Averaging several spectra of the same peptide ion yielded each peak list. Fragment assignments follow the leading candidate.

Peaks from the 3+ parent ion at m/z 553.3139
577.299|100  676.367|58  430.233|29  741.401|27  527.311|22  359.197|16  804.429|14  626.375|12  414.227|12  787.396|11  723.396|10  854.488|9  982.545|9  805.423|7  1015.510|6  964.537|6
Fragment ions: 577.299 (y5), 676.367 (y6), 430.233 (y4), 741.401 (b7), 527.311 (b5), 359.197 (y3), 804.429 (y7), 626.375 (b6), 414.227 (b4), 787.396 (y7-NH3), 723.396 (b7-H2O), 854.488 (b8), 982.545 (b9), 805.423 (y7 M+1), 1015.510 (y9-NH3), 964.537 (b9-H2O)
Call: ATIQIVDLQVFASPR - 99%
Modified residues: none
Monoisotopic mass: 1656.9199 Da
Intensity explained: 100%
Residues whose order the peaks leave open: A1-Q4, S13-R15

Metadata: Organism(s): Zea mays. Ion dissociation was performed by CID.